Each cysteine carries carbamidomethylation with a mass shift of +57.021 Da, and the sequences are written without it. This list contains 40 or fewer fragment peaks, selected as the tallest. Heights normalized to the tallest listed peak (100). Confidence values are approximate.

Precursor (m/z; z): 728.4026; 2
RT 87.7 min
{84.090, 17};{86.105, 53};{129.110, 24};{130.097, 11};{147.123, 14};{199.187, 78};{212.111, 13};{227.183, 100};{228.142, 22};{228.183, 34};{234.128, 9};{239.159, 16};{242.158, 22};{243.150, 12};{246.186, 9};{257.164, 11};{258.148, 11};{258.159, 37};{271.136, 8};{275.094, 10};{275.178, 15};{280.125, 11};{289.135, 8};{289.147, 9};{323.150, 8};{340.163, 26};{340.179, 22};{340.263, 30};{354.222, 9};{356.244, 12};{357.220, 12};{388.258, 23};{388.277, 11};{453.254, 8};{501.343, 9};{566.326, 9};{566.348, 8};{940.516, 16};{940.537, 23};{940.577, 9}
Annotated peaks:
246.186  y2
940.537  y8
357.220  y3-H2O
Interpretation: LNCKPNQLLEVK (toss-up, 60%); or anything else (toss-up, 40%)
Precursor neutral mass: 1454.791 Da

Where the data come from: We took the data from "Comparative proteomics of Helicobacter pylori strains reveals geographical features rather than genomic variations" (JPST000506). The sample: organism: Helicobacter pylori. The proteins had been digested by trypsin.